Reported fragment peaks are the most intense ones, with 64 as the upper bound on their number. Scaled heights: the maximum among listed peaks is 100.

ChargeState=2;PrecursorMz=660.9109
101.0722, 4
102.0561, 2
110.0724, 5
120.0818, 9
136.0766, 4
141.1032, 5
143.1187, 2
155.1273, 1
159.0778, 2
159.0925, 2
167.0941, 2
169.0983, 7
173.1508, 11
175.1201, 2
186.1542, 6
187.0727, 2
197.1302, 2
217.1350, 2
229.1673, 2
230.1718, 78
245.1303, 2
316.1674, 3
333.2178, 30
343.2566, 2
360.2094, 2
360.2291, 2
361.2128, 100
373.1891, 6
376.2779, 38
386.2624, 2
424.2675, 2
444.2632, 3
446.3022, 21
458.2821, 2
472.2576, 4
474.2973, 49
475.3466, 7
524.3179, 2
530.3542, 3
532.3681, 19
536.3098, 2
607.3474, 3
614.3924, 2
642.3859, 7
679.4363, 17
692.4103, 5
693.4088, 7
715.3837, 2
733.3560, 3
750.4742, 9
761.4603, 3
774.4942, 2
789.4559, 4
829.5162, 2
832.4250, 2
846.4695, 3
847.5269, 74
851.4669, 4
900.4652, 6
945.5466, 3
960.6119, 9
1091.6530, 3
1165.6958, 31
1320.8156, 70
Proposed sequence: [TMT6plex]-MIPAFGVK[TMT6plex], secure, 99%
Precursor mass error: +2.4 ppm
Explained intensity: 80%
Cleavages seen: 7 of 7
Species: Cupriavidus necator
Specificity: one end was not made by the enzyme
Peak identities:
361.2128,b1
230.1718,cleaved tag
847.5269,y6
1320.8156,p
474.2973,b2
376.2779,y1
333.2178,a1
446.3022,a2
532.3681,y3
679.4363,y4
750.4742,y5
960.6119,y7
120.0818,imm. F
475.3466,y2
169.0983,int PA
642.3859,b4
373.1891,int PAFG
141.1032,int PA-CO
472.2576,int PAFGV
789.4559,b5
316.1674,int PAF
761.4603,a5
945.5466,b7
424.2675,y6^2
614.3924,a4

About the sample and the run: Sample from Cupriavidus necator H16. The sample: strain: H16; material: cells. The sample was digested using trypsin. Instrument | Q Exactive. Note that fragments of known charge are reported as if singly charged.